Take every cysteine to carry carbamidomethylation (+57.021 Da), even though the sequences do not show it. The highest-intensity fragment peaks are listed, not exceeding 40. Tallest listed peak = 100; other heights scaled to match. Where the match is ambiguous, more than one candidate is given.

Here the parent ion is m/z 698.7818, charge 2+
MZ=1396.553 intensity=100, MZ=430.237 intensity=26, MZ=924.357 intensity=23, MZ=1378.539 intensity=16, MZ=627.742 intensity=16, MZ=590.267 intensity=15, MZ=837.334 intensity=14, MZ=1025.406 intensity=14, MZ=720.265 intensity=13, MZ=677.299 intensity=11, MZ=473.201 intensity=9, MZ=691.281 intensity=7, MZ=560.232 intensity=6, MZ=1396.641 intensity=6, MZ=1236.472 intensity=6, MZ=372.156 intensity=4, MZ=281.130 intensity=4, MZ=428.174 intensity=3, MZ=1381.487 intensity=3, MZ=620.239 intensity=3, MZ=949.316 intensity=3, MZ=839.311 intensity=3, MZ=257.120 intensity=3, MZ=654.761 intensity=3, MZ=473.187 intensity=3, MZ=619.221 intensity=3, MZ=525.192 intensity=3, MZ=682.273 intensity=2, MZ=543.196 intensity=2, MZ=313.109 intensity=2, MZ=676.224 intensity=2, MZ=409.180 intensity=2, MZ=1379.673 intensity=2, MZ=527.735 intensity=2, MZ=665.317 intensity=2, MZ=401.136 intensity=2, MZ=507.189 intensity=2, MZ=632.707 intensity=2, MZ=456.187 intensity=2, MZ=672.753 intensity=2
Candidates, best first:
1) AANDTSCSCPSAR (confidence 0.99)
PTMs: only the fixed ones
Formula: C51H85N19O23S2
Precursor mass error: -1.2 ppm
Intensity explained: 78%
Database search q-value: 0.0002
Source protein: DUF883 domain-containing protein (Amuc_0162, B2ULW2)
Position in protein: 13-25
Organism: Akkermansia muciniphila
Precursor neutral mass: 1395.549 Da
Peaks accounted for: [(1396.55, "parent"), (430.24, "y4"), (924.36, "y8"), (627.74, "y11²⁺"), (590.27, "y5"), (837.33, "y7"), (1025.41, "y9"), (720.27, "b7"), (677.30, "y6"), (473.20, "b5"), (560.23, "b6"), (1236.47, "y11-H2O"), (372.16, "b4"), (949.32, "b9-H2O"), (257.12, "b3"), (654.76, "y12-NH3²⁺"), (619.22, "y11-NH3²⁺"), (543.20, "b6-NH3")]

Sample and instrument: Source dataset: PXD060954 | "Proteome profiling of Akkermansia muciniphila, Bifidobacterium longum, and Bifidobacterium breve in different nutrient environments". The sample under study is from Akkermansia muciniphila ATCC BAA-835. The sample: strain: ATCC BAA-835; treatment: monoculture; medium: BHI base medium; material: cell pellet; time: 24 h. Proteins were subjected to digestion with trypsin. Data acquired on timsTOF Pro.